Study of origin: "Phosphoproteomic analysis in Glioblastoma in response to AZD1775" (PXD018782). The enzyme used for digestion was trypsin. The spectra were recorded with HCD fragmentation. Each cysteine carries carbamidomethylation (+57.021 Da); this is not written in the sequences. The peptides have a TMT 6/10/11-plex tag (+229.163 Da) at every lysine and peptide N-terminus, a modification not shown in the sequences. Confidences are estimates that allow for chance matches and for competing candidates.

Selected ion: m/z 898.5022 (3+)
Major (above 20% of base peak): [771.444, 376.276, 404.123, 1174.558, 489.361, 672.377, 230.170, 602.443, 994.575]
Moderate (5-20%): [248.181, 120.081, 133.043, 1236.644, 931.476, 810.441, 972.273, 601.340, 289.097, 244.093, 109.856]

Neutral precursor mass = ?
A neutral mass of 2692.485 Da follows from (m/z − 1.00728) × 3.

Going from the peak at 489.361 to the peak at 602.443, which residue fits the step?
Observed difference: 113.082. Matching residue: leucine or isoleucine (L/I). Residue mass: 113.084.

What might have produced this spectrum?
ELEAVCQDVLSLLDNYLIK - 99%

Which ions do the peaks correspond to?
imm(C(cam)): 133.043
intact tag: 230.170
QD internal: 244.093
CQ internal: 289.097
y1: 376.276
CQD internal: 404.123
y2: 489.361
b3: 601.340
y3: 602.443
b4: 672.377
b5: 771.444
b6: 931.476
y6: 994.575
b8: 1174.558

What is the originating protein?
14-3-3 protein gamma (YWHAG, P61981), residues 92 to 110.

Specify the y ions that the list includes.
y1, y2, y3 and y6.

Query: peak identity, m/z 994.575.
m/z 994.575 = y6; the last 6 residues (DNYLIK), charge 1+.